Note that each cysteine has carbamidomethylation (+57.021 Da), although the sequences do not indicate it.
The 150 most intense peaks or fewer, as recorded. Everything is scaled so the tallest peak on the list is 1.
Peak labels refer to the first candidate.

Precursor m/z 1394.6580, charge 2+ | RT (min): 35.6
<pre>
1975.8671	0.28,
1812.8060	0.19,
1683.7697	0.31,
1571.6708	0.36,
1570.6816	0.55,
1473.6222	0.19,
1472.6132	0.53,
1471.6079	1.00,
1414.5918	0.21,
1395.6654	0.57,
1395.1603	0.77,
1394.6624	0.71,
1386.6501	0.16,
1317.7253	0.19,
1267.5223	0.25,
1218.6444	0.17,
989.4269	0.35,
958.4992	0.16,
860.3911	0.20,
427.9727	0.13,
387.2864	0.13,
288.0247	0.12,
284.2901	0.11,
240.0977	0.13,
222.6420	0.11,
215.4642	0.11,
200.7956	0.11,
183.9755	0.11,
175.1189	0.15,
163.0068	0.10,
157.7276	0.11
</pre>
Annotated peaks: y1 +R (175.1189), y7 (860.3911), y8 +E (989.4269), y10 +YD (1267.5223), y11 +F (1414.5918), y12 +G (1471.6079), y13 +V (1570.6816), y14 +L (1683.7697), y15 +E (1812.8060), y16 +Y (1975.8671), b10 (1218.6444), b11 +V (1317.7253), b8-H2O (958.4992), precursor^2 (1394.6624), precursor^2+i (1395.1603), precursor^2+2i (1395.6654), y12+i (1472.6132), y12+2i (1473.6222)
ID: LLQQSDKYELVGFYDENQENAER, 0.90
Theoretical neutral mass: 2787.2988 Da
Precursor mass error: +1.0 ppm
Backbone bonds with an ion: 10 of 22
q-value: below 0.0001
Protein: Oxidoreductase domain protein (Fjoh_3447, A5FEA6)
Protein positions: 19-41
Organism: Flavobacterium johnsoniae

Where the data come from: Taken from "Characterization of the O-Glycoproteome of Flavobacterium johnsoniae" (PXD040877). Sampled organism(s): Flavobacterium johnsoniae UW101. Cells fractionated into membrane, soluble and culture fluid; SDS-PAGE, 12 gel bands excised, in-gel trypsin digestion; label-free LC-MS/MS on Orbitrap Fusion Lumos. The sample: strain: UW101; extract: SDS-PAGE gel bands, trypsin digest. The enzyme used for digestion was trypsin. The peptides were measured on Orbitrap Fusion Lumos.